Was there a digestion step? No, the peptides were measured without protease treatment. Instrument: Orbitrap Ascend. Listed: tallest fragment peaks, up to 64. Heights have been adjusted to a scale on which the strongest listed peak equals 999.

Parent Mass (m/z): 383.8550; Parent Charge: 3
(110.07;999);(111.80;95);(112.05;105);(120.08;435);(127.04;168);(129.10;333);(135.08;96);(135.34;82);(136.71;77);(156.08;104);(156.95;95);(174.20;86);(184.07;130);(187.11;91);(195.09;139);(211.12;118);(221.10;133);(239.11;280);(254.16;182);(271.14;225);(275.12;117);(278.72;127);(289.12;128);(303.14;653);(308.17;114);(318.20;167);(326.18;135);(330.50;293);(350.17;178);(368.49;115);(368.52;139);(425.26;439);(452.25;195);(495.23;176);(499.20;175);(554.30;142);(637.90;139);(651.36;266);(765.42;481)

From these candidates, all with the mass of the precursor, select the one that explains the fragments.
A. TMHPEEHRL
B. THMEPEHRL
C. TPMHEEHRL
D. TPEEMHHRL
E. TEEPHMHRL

THMEPEHRL, listed as B. Matched ions (b and y): 2 for A, 6 for B, 2 for C, 1 for D and 1 for E.

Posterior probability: 98%
Matched peaks:
y3 +HRL	425.26
y4 +E	554.30
y5 +P	651.36
y5++	326.18
y8+++ +HME	350.17
b2 +TH	239.11
b4 +ME	499.20
b2-H2O	221.10
a2	211.12
imm H	110.07